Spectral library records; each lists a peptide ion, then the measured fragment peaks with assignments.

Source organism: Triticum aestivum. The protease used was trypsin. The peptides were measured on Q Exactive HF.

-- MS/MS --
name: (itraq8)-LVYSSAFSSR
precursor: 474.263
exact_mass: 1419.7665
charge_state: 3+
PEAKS
[136.075, 100] Imm-Y / [418.293, 81] b1+ / [517.361, 51] b2+ / [496.250, 26] y4+ / [741.351, 25] y7+
[175.118, 23] y1+ / [567.287, 19] y5+ / [654.319, 18] y6+ / [376.244, 16] / [349.182, 14] y3+
[305.210, 12] tag ion / [153.110, 12] / [904.415, 11] y8+ / [390.299, 9] a1+ / [186.140, 8]
[158.092, 8] y1-NH3+ / [145.100, 8] / [245.123, 7] y2-NH3+ / [598.366, 7] / [201.184, 7]
[680.426, 7] b3+ / [562.308, 7] / [638.324, 7] / [188.145, 7] / [489.366, 7] a2+
[147.076, 6] / [141.093, 6] / [203.183, 5] / [209.714, 5] / [143.100, 5]
[262.150, 5] y2+ / [145.109, 5] / [763.406, 5] / [618.369, 5] / [489.328, 5]
[563.328, 5] / [362.230, 5] / [525.240, 5] / [433.267, 5] / [304.224, 5]
[219.193, 4] / [228.097, 4] / [404.275, 4] / [479.222, 4] y4-NH3+ / [223.107, 4]
[288.202, 4] / [332.156, 4] y3-NH3+ / [451.313, 4] / [147.109, 4] / [141.102, 4]
[131.081, 4] / [139.086, 4] / [102.055, 4] / [221.193, 4] / [101.071, 4]
[723.340, 4] y7-H2O+ / [886.397, 4] y8-H2O+ / [701.405, 4] / [143.108, 4] / [394.257, 4]
[149.116, 4] / [516.359, 3] / [705.327, 3] / [157.060, 3]
Assignment confidence: very high, 99%

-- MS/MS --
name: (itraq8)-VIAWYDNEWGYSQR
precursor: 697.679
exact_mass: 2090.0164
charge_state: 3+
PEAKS
[159.091, 100] Imm-W / [217.118, 83] / [588.398, 71] b3+ / [404.277, 67] b1+ / [610.293, 66] y5+
[136.075, 60] Imm-Y / [517.361, 48] b2+ / [796.372, 44] y6+ / [130.065, 37] / [846.498, 37]
[636.362, 35] / [418.290, 30] / [977.539, 29] / [774.477, 21] b4+ / [175.119, 20] y1+
[390.208, 20] y3+ / [304.150, 16] / [305.207, 16] / [505.322, 16] / [618.351, 16]
[553.272, 15] y4+ / [104.053, 12] / [1154.484, 12] y9+ / [157.097, 11] / [132.080, 11]
[376.282, 10] a1+ / [185.092, 10] / [1039.457, 10] y8+ / [187.086, 9] / [925.413, 9] y7+
[746.480, 9] a4+ / [487.312, 8] / [1090.622, 8] / [201.184, 8] / [1052.567, 8] b6+
[608.367, 8] / [141.093, 8] / [451.313, 8] / [170.060, 7] / [216.097, 7] int. SQ
[139.086, 7] / [145.100, 7] / [149.116, 7] / [258.123, 7] int. AW / [1177.655, 7]
[199.107, 7] / [219.194, 7] / [286.136, 6] / [147.109, 6] / [373.182, 6] y3-NH3+
[907.403, 6] y7-H2O+ / [1137.461, 6] y9-NH3+ / [367.211, 6] / [818.504, 6] / [143.099, 6]
[145.109, 6] / [102.055, 5] Imm-E / [1318.543, 5] / [203.183, 5] / [303.176, 5] y2+
[949.542, 5] / [183.149, 5] / [158.092, 5] y1-NH3+ / [1296.653, 5]
Assignment confidence: very high, 99%

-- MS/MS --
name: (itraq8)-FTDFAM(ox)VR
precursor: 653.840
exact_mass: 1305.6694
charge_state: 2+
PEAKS
[621.840, 100] precursor-CH4SO++ / [938.471, 72] / [575.328, 54] y5-CH4SO+ / [175.119, 40] y1+ / [201.184, 35]
[791.403, 25] y7-CH4SO+ / [668.353, 25] b3+ / [1002.463, 21] / [452.277, 21] b1+ / [203.183, 20]
[219.193, 19] / [143.100, 17] / [145.109, 15] / [145.100, 15] / [621.337, 15]
[158.092, 14] y1-NH3+ / [1100.567, 14] / [639.325, 13] y5+ / [209.709, 13] / [1004.573, 12]
[141.092, 12] / [814.442, 12] / [209.696, 12] / [147.109, 11] / [136.075, 10]
[418.293, 10] / [490.286, 10] / [1024.486, 9] / [813.444, 9] / [274.186, 9] y2+
[855.398, 9] y7+ / [163.110, 8] / [424.282, 8] a1+ / [305.209, 8] tag ion / [161.110, 8]
[1001.527, 8] / [221.193, 8] / [141.102, 8] / [1099.581, 8] / [886.453, 7] b5+
[169.097, 7] / [1097.568, 7] / [787.421, 7] / [704.418, 7] / [110.071, 7]
[392.238, 7] / [112.087, 7] Imm-R-NH3 / [612.832, 7] / [601.322, 7] / [451.316, 6]
[163.097, 6] / [961.551, 6] / [257.160, 6] y2-NH3+ / [143.108, 6] / [600.817, 6]
[690.354, 6] y6-CH4SO+ / [101.071, 6] / [871.485, 6] / [921.450, 6] / [205.190, 6]
[491.282, 5] / [181.115, 5] / [197.420, 5] / [149.116, 5]
Assignment confidence: very high, 99%

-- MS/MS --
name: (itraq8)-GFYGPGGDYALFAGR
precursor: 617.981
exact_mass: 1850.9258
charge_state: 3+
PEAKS
[136.075, 100] Imm-Y / [509.299, 58] b2+ / [729.383, 52] b4+ / [450.245, 40] y4+ / [634.366, 38] y6+
[563.329, 37] y5+ / [1026.498, 34] y10+ / [362.230, 33] b1+ / [481.304, 31] a2+ / [797.429, 30] y7+
[1055.505, 29] b8+ / [672.362, 25] b3+ / [327.129, 24] int. PGGD / [175.119, 18] y1+ / [303.177, 17] y3+
[155.081, 16] int. GP / [644.365, 16] a3+ / [969.478, 14] y9+ / [127.086, 12] int. GP-CO / [212.103, 11] int. GPG
[158.092, 10] y1-NH3+ / [912.453, 9] y8+ / [384.151, 9] / [232.140, 9] y2+ / [1123.551, 9] y11+
[201.184, 8] / [286.151, 7] y3-NH3+ / [215.113, 6] y2-NH3+ / [203.183, 6] / [433.219, 6] y4-NH3+
[418.294, 6] / [147.109, 5] / [451.315, 5] / [219.195, 5] / [1180.568, 5] y12+
[305.209, 5] tag ion / [235.107, 5] int. YA / [508.296, 5] / [562.279, 5] y11++ / [145.100, 4]
[141.093, 4] / [251.102, 4] / [233.164, 4] int. LF-CO / [143.100, 4] / [538.347, 4]
[221.194, 4] / [185.128, 4] int. AL / [350.134, 4] int. DYA / [261.159, 4] int. LF / [172.107, 4]
[1218.562, 4] b9+ / [462.197, 4] / [728.378, 4] / [145.109, 3] / [883.452, 3] b6+
[332.196, 3] int. ALF / [207.113, 3] int. YA-CO / [547.213, 3] / [259.093, 3] / [366.140, 3]
[480.301, 3] / [1008.483, 3] y10-H2O+ / [571.271, 3] / [159.103, 3]
Assignment confidence: very high, 99%